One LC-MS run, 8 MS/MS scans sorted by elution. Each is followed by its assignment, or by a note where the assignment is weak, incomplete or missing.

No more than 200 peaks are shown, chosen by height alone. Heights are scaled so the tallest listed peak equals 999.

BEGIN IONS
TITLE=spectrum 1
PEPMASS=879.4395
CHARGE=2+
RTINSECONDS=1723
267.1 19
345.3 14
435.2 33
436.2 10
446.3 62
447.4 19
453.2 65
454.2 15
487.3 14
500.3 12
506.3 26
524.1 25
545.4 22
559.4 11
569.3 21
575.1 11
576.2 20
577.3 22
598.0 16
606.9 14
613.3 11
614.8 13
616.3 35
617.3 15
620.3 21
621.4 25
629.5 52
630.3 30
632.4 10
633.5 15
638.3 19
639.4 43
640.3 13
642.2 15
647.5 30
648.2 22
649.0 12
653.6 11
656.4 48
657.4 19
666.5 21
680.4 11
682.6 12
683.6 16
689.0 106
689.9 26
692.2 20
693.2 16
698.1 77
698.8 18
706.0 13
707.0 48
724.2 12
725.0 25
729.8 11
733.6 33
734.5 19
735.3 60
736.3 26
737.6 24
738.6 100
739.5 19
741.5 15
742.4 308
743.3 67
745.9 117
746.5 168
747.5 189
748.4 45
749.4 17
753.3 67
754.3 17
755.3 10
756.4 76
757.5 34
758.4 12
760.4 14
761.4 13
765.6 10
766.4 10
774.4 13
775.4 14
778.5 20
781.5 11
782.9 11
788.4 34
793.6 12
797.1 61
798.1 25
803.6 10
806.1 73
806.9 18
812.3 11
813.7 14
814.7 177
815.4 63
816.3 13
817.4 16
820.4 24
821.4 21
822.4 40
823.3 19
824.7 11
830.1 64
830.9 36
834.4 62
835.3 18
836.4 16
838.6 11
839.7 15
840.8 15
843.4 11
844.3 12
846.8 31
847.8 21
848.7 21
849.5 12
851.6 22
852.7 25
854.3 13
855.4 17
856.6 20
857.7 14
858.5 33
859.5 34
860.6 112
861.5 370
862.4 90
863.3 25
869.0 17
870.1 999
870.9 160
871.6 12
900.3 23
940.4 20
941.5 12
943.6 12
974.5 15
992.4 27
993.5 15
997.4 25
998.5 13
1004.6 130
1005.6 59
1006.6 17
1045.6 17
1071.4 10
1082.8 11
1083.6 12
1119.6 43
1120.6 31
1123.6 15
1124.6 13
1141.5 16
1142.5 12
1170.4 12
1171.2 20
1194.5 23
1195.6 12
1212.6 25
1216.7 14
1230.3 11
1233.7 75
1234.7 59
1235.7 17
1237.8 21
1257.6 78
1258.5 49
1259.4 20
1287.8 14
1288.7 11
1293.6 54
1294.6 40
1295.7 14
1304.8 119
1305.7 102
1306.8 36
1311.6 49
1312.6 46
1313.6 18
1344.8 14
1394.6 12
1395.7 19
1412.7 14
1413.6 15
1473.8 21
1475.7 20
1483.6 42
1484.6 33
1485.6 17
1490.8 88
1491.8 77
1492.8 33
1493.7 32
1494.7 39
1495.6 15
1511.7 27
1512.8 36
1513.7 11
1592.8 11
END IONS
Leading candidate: EHWANDKEMAVTVVK at M+1, 99%
Modified residues: none
Bonds covered: 10 of 14
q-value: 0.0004
Marked peaks:
435.2  b3-H2O
436.2  b3-H2O isotope
446.3  y4
447.4  y4 isotope
453.2  b3
454.2  b3 isotope
506.3  b4-H2O
545.4  y5
620.3  b5-H2O
621.4  b5-NH3
735.3  b6-H2O
745.9  y13++
747.5  y7
748.4  y7 isotope
753.3  b6
754.3  b6 isotope
814.7  y14++
858.5  y8-H2O
859.5  y8-NH3
870.1  prec-H2O++
992.4  b8-H2O
1004.6  y9
1005.6  y9 isotope
1119.6  y10
1120.6  y10 isotope
1194.5  b10-H2O
1195.6  b10-H2O isotope
1212.6  b10
1233.7  y11
1234.7  y11 isotope
1293.6  b11-H2O
1304.8  y12
1305.7  y12 isotope
1311.6  b11
1312.6  b11 isotope
1473.8  y13-NH3
1490.8  y13
1491.8  y13 isotope
1494.7  b13-NH3
1495.6  b13-NH3 isotope
1511.7  b13

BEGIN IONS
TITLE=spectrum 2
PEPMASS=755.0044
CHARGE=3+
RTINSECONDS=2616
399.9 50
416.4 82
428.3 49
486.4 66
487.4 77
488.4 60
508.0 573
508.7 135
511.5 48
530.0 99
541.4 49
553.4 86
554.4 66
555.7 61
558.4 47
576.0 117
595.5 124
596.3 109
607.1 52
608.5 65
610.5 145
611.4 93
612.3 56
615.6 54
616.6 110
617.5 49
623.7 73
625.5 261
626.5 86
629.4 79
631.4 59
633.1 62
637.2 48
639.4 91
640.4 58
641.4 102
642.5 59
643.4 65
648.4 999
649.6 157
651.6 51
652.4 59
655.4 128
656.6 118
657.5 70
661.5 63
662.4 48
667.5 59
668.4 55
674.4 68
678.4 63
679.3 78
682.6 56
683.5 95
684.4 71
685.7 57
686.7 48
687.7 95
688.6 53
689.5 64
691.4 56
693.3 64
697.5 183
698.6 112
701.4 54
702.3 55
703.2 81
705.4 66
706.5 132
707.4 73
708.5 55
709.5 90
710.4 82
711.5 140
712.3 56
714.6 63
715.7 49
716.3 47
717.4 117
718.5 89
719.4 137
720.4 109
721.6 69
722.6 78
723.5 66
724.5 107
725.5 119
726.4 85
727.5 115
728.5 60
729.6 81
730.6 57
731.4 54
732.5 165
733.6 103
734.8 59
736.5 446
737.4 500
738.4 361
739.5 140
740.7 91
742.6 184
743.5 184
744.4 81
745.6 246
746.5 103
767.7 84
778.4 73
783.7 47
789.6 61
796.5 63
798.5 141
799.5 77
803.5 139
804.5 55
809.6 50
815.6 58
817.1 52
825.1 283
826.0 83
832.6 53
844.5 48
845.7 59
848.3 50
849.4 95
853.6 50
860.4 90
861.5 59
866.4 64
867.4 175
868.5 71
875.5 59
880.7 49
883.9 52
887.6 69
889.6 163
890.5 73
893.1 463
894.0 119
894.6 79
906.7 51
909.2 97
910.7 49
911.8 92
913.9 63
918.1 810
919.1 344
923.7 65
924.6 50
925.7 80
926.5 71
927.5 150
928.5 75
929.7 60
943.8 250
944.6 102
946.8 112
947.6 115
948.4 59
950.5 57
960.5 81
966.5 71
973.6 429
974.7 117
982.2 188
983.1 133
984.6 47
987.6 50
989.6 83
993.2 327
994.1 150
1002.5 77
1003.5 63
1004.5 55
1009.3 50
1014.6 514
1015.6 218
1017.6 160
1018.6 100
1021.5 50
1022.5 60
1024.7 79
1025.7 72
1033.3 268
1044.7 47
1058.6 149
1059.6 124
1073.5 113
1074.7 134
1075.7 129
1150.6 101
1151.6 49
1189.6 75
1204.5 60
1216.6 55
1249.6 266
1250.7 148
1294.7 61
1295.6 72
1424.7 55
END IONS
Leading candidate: LN(+0.98)AQGEDC(+57.02)ALMMETSGHGALR at M+1, 80% or LNAQ(+0.98)GEDC(+57.02)ALMMETSGHGALR at M+1, 10%
Marked peaks for the leading candidate:
416.4  y4
428.3  b4
530.0  y10++
553.4  y5
595.5  y11++
610.5  y6
687.7  y13++
697.5  y7
767.7  y14++
798.5  y8
799.5  y8 isotope
825.1  y15++
918.1  y17++
927.5  y9
928.5  y9 isotope
960.5  b9
982.2  y18++
1017.6  y19++
1058.6  y10
1059.6  y10 isotope
1073.5  b10
1189.6  y11
1204.5  b11

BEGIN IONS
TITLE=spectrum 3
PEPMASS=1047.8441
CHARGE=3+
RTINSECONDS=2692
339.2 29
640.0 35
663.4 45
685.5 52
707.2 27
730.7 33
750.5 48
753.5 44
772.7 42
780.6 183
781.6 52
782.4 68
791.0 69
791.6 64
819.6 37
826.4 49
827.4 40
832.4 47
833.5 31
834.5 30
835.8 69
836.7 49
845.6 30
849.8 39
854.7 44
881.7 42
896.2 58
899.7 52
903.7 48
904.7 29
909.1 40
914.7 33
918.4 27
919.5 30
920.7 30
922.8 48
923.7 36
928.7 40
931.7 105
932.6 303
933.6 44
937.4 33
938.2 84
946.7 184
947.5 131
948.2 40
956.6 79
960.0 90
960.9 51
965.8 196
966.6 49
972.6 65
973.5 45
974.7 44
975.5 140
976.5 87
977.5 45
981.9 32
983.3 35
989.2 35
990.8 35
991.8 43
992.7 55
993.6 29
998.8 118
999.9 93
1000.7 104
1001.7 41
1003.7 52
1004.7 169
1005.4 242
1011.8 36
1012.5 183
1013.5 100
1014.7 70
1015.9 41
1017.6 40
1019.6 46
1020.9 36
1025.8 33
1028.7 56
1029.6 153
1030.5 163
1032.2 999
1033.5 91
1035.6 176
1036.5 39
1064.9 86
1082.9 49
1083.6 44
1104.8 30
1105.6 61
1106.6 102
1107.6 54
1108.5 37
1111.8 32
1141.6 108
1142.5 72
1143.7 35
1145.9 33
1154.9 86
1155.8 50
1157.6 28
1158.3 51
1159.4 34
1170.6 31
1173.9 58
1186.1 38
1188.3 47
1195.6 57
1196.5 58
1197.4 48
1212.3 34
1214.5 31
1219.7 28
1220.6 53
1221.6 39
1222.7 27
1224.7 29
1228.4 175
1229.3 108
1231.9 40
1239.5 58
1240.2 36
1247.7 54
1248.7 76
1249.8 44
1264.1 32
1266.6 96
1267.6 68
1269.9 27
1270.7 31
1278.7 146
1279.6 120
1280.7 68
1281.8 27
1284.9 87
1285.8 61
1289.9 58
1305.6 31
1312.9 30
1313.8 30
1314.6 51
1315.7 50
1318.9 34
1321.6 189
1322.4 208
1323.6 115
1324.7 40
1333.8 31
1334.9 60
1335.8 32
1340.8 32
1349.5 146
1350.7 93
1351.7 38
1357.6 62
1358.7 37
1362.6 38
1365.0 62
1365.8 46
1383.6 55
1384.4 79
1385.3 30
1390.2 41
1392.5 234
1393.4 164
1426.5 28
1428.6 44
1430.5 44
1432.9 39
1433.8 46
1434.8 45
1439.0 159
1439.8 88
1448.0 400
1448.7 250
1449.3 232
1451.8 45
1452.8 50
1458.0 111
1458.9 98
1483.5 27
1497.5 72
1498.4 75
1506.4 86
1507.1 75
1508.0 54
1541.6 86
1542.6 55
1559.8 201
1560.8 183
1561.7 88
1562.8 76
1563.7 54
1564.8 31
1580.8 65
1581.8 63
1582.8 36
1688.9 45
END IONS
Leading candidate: KPMSQIFSEFAGKEPIAHEGEYTGSGDVK at M+2, 99%
Modified residues: none
Bonds covered: 18 of 28
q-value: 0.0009
Marked peaks:
663.4  y7
685.5  b6
780.6  y15++
826.4  y8
832.4  b7
833.5  b7 isotope
919.5  b8
931.7  b17++
965.8  b27+++
998.8  b28+++ or y28-H2O+++
1004.7  y28+++
1012.5  y10
1013.5  y10 isotope
1030.5  b9-H2O
1064.9  b19++
1141.6  y11
1142.5  y11 isotope
1154.9  y22++
1195.6  b10
1228.4  y23++
1266.6  b11
1267.6  b11 isotope
1278.7  y12
1279.6  y12 isotope
1284.9  y24++
1349.5  y13
1350.7  y13 isotope
1392.5  y26++
1439.0  b27-H2O++
1448.0  b27++
1448.7  y27-H2O++
1451.8  b13
1452.8  b13 isotope
1458.0  y27++
1506.4  y28++
1559.8  y15
1560.8  y15 isotope
1580.8  b14
1581.8  b14 isotope
1688.9  y16

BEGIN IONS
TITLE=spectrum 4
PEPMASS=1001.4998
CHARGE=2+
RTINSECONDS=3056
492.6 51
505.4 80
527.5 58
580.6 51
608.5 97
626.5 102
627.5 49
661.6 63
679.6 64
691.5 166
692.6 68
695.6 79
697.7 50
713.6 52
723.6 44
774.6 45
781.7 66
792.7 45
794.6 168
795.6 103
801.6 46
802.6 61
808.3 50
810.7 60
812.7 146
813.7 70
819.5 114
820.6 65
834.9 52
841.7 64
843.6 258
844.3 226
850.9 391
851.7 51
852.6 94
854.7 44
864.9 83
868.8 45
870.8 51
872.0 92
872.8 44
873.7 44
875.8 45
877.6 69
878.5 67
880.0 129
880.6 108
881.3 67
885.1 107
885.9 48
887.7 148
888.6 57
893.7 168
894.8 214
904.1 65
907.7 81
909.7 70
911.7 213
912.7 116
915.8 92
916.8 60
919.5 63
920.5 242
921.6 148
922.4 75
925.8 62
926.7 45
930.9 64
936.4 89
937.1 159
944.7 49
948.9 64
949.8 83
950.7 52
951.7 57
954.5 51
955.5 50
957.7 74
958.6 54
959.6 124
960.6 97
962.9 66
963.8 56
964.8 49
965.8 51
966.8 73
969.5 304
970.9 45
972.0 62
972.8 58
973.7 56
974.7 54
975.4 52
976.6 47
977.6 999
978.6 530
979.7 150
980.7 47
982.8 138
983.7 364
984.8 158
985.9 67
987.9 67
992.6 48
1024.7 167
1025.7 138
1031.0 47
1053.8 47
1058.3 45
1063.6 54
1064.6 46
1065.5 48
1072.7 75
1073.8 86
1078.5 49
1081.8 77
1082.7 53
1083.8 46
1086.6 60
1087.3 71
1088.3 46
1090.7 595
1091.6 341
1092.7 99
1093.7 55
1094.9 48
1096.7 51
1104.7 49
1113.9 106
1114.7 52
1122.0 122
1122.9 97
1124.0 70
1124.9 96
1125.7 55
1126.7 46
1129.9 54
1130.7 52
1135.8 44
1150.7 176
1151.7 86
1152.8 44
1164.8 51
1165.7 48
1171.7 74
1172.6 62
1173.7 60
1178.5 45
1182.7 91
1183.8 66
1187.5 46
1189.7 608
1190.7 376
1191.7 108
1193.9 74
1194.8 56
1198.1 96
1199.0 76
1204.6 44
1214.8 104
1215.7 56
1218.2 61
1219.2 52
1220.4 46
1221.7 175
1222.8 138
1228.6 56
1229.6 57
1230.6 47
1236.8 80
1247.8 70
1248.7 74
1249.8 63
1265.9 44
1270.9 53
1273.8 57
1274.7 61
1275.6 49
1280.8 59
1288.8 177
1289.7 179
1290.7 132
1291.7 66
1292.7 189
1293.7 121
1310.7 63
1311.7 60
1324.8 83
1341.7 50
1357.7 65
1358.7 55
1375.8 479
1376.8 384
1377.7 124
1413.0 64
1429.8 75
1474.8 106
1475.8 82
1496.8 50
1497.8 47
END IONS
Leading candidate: VDSPQVSVVLGTQWGDEGK at M+1, 99%
Modified residues: none
Bonds covered: 11 of 18
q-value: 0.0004
Marked peaks:
505.4  y5
608.5  b6-H2O
626.5  b6
627.5  b6 isotope
691.5  y6
692.6  y6 isotope
794.6  b8-H2O
795.6  b8-H2O isotope
812.7  b8
813.7  b8 isotope
819.5  y7
820.6  y7 isotope
850.9  y16++
911.7  b9
912.7  b9 isotope
920.5  y8
921.6  y8 isotope
959.6  y9-H2O
960.6  y9-H2O isotope
977.6  y9
978.6  y9 isotope
1024.7  b10
1025.7  b10 isotope
1072.7  y10-H2O
1090.7  y10
1091.6  y10 isotope
1164.8  b12-H2O
1171.7  y11-H2O
1182.7  b12
1183.8  b12 isotope
1189.7  y11
1190.7  y11 isotope
1288.8  y12
1289.7  y12 isotope
1310.7  b13
1311.7  b13 isotope
1375.8  y13
1376.8  y13 isotope
1474.8  y14
1475.8  y14 isotope
1496.8  b14
1497.8  b14 isotope

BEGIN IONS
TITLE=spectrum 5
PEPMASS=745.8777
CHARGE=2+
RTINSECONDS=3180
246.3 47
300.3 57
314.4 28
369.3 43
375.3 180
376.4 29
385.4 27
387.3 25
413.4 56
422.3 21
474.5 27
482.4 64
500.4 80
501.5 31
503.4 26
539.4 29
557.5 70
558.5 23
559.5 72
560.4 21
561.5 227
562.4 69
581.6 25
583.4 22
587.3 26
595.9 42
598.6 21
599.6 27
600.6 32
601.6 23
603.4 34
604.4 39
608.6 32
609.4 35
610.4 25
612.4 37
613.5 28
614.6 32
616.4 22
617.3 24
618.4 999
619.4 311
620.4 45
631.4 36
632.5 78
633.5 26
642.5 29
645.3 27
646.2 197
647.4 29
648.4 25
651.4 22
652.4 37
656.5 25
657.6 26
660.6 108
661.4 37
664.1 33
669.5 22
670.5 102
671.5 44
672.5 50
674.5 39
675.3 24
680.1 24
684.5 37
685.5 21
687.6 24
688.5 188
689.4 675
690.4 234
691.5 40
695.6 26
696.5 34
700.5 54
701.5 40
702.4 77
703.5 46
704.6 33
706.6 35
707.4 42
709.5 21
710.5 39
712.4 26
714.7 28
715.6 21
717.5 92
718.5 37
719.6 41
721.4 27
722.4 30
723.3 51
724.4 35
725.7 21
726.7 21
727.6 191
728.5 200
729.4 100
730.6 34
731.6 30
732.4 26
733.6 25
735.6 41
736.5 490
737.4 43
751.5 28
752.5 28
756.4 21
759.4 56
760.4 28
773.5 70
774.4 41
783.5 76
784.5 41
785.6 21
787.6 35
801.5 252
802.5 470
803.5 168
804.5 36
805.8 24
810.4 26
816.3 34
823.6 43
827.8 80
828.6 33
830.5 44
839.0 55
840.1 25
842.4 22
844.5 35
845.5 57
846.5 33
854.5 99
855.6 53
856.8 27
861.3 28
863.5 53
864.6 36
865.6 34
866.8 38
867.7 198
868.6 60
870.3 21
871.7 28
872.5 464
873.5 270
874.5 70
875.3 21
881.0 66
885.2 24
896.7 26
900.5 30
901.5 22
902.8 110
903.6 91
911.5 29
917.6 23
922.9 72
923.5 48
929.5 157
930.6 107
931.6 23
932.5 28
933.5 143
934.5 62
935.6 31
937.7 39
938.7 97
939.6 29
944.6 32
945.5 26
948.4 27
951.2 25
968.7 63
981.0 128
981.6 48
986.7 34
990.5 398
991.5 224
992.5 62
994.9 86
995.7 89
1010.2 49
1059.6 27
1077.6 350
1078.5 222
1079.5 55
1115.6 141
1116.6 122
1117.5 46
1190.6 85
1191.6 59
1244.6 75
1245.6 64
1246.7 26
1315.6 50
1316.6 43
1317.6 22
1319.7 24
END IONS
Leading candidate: VAELSGMLAGWEAR at M+1, 99%
Modified residues: none
Bonds covered: 11 of 13
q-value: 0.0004
Marked peaks:
246.3  y2
300.3  b3
375.3  y3
376.4  y3 isotope
413.4  b4
482.4  b5-H2O
500.4  b5
501.5  b5 isotope
557.5  b6
558.5  b6 isotope
561.5  y4
562.4  y4 isotope
618.4  y5
619.4  y5 isotope
660.6  y12++
670.5  b7-H2O
688.5  b7
689.4  y6
690.4  y6 isotope
736.5  prec-H2O++
783.5  b8-H2O
801.5  b8
802.5  y7
803.5  y7 isotope
854.5  b9-H2O
855.6  b9-H2O isotope
872.5  b9
873.5  b9 isotope
911.5  b10-H2O
929.5  b10
930.6  b10 isotope
933.5  y8
934.5  y8 isotope
990.5  y9
991.5  y9 isotope
1059.6  y10-H2O
1077.6  y10
1078.5  y10 isotope
1115.6  b11
1116.6  b11 isotope
1190.6  y11
1191.6  y11 isotope
1244.6  b12
1245.6  b12 isotope

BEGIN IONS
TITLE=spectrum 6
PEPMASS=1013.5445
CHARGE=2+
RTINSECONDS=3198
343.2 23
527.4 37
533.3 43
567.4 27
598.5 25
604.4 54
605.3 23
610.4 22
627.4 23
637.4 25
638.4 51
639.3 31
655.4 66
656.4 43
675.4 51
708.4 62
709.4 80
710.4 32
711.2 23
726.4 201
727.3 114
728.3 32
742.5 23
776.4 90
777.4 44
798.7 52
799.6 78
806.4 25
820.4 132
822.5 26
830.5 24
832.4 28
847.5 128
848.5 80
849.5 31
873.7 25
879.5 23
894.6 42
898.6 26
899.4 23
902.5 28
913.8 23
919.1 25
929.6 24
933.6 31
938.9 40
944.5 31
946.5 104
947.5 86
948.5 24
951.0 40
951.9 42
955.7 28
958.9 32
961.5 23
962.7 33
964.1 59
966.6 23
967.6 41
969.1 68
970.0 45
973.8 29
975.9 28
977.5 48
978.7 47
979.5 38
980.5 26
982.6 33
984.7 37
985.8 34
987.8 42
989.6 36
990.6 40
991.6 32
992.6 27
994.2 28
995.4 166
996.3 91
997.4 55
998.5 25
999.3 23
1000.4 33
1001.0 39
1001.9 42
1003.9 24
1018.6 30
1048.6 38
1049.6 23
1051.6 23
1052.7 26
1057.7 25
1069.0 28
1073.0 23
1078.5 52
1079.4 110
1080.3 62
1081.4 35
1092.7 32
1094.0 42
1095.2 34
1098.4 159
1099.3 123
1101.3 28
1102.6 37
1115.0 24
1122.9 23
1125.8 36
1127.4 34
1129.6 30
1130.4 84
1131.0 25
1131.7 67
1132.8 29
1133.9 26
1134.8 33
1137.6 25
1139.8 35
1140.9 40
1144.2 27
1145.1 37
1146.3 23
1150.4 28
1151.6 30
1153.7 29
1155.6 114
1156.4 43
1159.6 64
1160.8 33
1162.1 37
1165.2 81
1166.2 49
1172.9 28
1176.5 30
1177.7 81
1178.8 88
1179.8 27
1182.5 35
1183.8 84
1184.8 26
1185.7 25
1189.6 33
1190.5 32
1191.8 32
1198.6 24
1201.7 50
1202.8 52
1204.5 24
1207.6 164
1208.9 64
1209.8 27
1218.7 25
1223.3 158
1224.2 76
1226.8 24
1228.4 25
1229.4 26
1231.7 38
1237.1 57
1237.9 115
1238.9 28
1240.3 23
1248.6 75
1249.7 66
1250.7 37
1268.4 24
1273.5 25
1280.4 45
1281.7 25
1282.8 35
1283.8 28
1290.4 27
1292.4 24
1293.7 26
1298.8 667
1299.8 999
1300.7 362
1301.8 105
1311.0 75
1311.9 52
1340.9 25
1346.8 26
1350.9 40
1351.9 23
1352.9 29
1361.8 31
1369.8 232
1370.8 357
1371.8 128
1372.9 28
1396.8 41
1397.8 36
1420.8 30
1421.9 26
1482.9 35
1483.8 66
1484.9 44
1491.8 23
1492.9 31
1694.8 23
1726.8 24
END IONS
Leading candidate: AQVDQLAPALAVATAASAEAR at M+2, 99%
Modified residues: none
Bonds covered: 10 of 20
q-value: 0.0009
Marked peaks:
533.3  y5
604.4  y6
605.3  y6 isotope
637.4  b6-H2O
638.4  b6-NH3
655.4  b6
675.4  y7
708.4  b7-H2O
709.4  b7-NH3
710.4  b7-NH3 isotope
726.4  b7
727.3  b7 isotope
776.4  y8
777.4  y8 isotope
806.4  b8-NH3
847.5  y9
848.5  y9 isotope
946.5  y10
989.6  b10-H2O
1078.5  b11
1177.7  b12
1201.7  y13
1231.7  b13-NH3
1281.7  y14-NH3
1298.8  y14
1369.8  y15
1420.8  b15
1421.9  b15 isotope
1482.9  y16
1491.8  b16

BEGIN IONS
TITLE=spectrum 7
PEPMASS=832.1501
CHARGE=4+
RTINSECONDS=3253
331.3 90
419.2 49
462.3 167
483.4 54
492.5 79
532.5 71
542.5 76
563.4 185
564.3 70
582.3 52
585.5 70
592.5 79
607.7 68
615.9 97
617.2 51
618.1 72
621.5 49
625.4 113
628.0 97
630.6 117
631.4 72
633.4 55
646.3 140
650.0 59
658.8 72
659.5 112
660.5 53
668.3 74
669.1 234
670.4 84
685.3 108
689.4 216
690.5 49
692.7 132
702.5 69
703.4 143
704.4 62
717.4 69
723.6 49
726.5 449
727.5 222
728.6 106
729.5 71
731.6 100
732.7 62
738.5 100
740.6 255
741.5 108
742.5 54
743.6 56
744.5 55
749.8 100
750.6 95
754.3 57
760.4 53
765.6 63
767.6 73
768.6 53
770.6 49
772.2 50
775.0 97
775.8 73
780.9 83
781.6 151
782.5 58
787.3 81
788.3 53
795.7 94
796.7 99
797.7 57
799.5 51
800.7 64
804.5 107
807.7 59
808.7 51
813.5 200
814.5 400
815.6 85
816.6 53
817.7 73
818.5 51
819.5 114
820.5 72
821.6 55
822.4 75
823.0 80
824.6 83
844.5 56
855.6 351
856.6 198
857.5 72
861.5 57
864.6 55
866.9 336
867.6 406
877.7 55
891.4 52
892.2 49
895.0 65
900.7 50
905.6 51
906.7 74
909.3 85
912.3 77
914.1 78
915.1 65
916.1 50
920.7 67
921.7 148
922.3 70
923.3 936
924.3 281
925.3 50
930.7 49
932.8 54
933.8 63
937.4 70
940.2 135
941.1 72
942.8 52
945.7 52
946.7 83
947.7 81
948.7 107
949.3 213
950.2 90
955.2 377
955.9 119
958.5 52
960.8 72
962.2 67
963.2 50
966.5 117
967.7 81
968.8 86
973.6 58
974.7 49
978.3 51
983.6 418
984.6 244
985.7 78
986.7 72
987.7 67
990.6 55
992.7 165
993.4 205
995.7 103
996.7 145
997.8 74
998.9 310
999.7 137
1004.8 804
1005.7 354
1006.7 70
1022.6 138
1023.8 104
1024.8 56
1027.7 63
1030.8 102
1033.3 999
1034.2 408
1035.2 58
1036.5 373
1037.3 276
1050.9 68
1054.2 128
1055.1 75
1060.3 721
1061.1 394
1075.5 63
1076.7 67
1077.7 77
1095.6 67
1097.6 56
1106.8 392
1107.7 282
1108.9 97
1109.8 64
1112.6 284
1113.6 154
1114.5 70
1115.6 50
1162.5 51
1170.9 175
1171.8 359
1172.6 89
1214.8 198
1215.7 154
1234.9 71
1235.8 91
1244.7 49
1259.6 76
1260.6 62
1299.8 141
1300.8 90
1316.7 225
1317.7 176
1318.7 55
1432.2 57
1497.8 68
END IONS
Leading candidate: LREIIDDKVTAEDC(+57.02)WYGFEQEYTMLAK at M+2, 90% or LREIIDDKVTAEDC(+57.02)WYGFEQ(+0.98)EYTMLAK at M+1, 5%
Either deamidation, or the instrument picked a heavier isotope.
Modified residues: carbamidomethylation on C14
Bonds covered: 15 of 26
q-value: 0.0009
Marked peaks for the leading candidate:
331.3  y3
462.3  y4
563.4  y5
564.3  y5 isotope
625.4  b5
628.0  b11++
630.6  y10++
692.7  b12++
726.5  y6
727.5  y6 isotope
740.6  b6
741.5  b6 isotope
855.6  y7 or b7
866.9  b21+++
923.3  b15++
955.2  b23+++
966.5  y8-NH3 or b8-NH3
983.6  y8
984.6  y8 isotope
995.7  b16-H2O++
998.9  b24+++
1004.8  b16++
1033.3  b17++
1036.5  b25+++
1060.3  b26+++
1106.8  b18++
1112.6  y9
1113.6  y9 isotope
1259.6  y10
1260.6  y10 isotope
1299.8  b21++
1316.7  y11
1317.7  y11 isotope

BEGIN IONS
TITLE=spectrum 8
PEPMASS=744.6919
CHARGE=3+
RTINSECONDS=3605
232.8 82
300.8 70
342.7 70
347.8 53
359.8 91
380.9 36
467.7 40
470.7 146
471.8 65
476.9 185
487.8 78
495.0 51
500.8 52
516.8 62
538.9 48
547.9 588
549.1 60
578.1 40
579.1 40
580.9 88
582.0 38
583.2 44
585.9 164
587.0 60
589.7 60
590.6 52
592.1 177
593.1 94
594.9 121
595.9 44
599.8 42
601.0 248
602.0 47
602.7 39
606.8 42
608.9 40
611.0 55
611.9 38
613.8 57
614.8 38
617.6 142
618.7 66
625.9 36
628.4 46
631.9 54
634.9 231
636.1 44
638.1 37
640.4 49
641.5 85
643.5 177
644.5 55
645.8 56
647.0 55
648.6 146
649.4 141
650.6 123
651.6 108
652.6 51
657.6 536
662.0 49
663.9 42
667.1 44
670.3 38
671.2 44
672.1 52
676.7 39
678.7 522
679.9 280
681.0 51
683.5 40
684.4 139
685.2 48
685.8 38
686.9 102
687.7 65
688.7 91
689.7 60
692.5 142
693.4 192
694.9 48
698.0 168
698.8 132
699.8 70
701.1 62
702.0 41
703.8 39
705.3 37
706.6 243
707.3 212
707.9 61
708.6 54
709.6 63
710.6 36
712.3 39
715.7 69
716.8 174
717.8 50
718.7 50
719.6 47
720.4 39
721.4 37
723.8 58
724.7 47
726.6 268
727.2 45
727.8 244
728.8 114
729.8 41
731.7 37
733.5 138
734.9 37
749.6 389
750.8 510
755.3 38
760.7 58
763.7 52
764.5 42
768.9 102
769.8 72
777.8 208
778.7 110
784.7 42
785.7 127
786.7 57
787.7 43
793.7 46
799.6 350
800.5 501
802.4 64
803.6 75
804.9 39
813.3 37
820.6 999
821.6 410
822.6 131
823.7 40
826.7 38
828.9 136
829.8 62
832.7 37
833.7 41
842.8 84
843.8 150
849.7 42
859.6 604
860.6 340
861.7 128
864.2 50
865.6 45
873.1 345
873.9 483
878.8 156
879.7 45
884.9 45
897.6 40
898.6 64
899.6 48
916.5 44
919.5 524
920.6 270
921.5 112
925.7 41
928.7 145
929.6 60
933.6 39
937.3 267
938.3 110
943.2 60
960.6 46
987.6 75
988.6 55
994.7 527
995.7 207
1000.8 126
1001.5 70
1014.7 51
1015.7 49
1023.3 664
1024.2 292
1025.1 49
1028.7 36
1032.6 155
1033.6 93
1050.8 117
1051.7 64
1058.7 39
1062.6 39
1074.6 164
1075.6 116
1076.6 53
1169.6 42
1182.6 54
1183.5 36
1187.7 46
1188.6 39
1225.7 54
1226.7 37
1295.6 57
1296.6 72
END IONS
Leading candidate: WGDQFVSIEHLVAAMAEDGR at M+1, 90% or WGDQ(+0.98)FVSIEHLVAAMAEDGR, 5%
Either deamidation, or the instrument picked a heavier isotope.
Modified residues: none
Bonds covered: 13 of 19
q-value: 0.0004
Marked peaks for the leading candidate:
678.7  y6
706.6  y13++ or b12++
733.5  b6
749.6  y7
777.8  b14++
799.6  y15++
820.6  y8 or b7
873.1  y16++
878.8  b16++
919.5  y9
920.6  y9 isotope
933.6  b8
937.3  y17++
994.7  y18++
1000.8  b18++
1023.3  y19++
1032.6  y10
1033.6  y10 isotope

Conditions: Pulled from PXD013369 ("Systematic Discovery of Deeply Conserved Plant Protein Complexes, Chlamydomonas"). The origin of the sample is Chlamydomonas reinhardtii. The proteins were cleaved with trypsin. For these spectra the fragmentation method was CID. Fragments were measured at unit resolution, so match them within 0.5 m/z.